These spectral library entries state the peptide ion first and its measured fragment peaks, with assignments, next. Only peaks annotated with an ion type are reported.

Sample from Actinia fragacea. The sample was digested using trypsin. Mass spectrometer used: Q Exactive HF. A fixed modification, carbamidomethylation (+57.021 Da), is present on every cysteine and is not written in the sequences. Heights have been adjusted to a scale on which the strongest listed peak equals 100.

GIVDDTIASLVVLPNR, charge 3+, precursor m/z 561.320
[968.586]=25 (y9)
[897.548]=21 (y8)
[854.421]=5 (b9-H2O)
[810.514]=11 (y7)
[714.361]=4 (b7)
[697.432]=54 (y6)
[696.351]=4 (b7-H2O)
[601.278]=6 (b6)
[598.364]=100 (y5)
[583.268]=4 (b6-H2O)
[499.297]=51 (y4)
[482.269]=4 (y4-NH3)
[431.175]=7 (int(VDDT))
[386.213]=77 (y3)
[369.187]=22 (y3-NH3)
[332.107]=10 (int(DDT))
[330.127]=5 (int(VDD))
[314.097]=9 (int(DDT-H2O))
[286.175]=4 (int(TIA))
[272.134]=4 (y2-NH3)
[270.180]=5 (b3)
[215.138]=6 (int(TI))
[215.101]=5 (int(VD))
[213.159]=7 (int(IV))
[201.123]=6 (int(SL))
[199.144]=6 (int(VV))
[193.610]=5 (y3++)
[187.143]=4 (int(TI-CO))
[185.164]=12 (int(IV-CO))
[175.118]=18 (y1)
[173.128]=5 (int(SL-CO))
[171.149]=7 (int(VV-CO))
[171.112]=37 (b2)
[143.117]=81 (a2)
Chance of being right: 0.99

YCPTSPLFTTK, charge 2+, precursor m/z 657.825
[991.542]=100 (y9)
[973.533]=7 (y9-H2O)
[894.488]=10 (y8)
[793.442]=21 (y7)
[706.410]=28 (y6)
[496.275]=28 (y4)
[324.100]=28 (b2)
[296.105]=17 (a2)
[147.112]=30 (y1)
[136.075]=96 (immonium Y)
[133.043]=25 (immonium C(cam))
[130.086]=13 (y1-NH3)
[129.102]=36 (y1-H2O)
[120.081]=25 (immonium F)
Chance of being right: 0.99

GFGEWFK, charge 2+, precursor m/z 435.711
[666.322]=48 (y5)
[648.310]=2 (y5-H2O)
[609.297]=3 (y4)
[520.220]=2 (int(FGEW))
[480.259]=12 (y3)
[426.704]=2 (prec-H2O++)
[373.149]=17 (b4-H2O)
[334.155]=2 (int(WF))
[306.159]=5 (int(WF-CO))
[294.180]=21 (y2)
[276.170]=3 (y2-H2O)
[262.118]=2 (b3)
[205.096]=12 (b2)
[187.086]=3 (b2-H2O)
[187.070]=3 (int(GE))
[177.102]=100 (a2)
[159.091]=29 (immonium W)
[147.112]=14 (y1)
[130.086]=7 (y1-NH3)
[129.102]=12 (y1-H2O)
[120.081]=96 (immonium F)
[102.055]=2 (immonium E)
Chance of being right: 0.99